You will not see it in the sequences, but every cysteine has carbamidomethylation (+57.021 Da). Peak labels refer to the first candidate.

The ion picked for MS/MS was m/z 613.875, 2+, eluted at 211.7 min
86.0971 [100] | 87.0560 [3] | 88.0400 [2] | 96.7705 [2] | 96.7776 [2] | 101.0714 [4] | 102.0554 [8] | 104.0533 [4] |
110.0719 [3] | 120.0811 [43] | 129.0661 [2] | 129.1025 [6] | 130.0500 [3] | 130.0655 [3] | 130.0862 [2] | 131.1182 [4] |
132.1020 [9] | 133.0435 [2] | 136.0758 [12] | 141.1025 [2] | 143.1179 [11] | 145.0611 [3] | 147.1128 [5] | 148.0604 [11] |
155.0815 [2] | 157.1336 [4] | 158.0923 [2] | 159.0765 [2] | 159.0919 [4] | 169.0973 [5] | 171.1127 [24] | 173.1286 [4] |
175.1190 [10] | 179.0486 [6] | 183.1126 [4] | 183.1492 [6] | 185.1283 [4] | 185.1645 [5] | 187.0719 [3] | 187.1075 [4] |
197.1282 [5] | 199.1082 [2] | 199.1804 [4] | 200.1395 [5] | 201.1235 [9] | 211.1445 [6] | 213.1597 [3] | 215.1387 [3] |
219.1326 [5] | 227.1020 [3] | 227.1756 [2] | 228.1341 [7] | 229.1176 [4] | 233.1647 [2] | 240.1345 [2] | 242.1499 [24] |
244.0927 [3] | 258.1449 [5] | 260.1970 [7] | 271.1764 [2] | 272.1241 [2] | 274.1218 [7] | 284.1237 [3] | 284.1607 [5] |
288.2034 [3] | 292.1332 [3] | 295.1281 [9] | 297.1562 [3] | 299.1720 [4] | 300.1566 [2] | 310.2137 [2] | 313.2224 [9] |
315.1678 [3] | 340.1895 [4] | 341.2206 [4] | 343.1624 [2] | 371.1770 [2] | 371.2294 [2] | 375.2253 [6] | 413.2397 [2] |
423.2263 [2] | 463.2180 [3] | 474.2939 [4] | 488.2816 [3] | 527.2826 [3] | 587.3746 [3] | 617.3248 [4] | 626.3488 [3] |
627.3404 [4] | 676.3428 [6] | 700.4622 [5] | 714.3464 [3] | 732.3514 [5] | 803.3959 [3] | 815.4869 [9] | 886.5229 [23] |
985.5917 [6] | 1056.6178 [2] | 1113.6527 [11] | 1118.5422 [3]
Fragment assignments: 147.1128 y1, 260.1970 y2, 375.2253 y3, 474.2939 y4, 587.3746 y5, 700.4622 y6, 815.4869 y7, 886.5229 y8, 985.5917 y9, 1113.6527 y11, 171.1127 b2, 242.1499 b3, 341.2206 b4, 527.2826 b6, 129.1025 y1-H2O, 130.0862 y1-NH3, 143.1179 a2, 313.2224 a4, 101.0714 int GA-CO, 129.0661 int GA, 159.0765 int AD-CO, 185.1645 int LV-CO, 187.0719 int AD, 199.1804 int LL-CO, 201.1235 int DL-CO, 213.1597 int LV, 227.1756 int LL, 228.1341 int GAV, 229.1176 int DL, 299.1720 int GAVA, 300.1566 int ADL, 413.2397 int ADLL, 86.0971 immonium L/I, 88.0400 immonium D
ID: IGAVADLLVDLK
Confidence in the match: near certain, 99%
PTMs: none; Formula: C56H99N13O17; Backbone bonds with an ion: 11 of 11; Order not fixed by the main ion series: none

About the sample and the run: Digestion: trypsin. These are HCD spectra acquired on Q Exactive.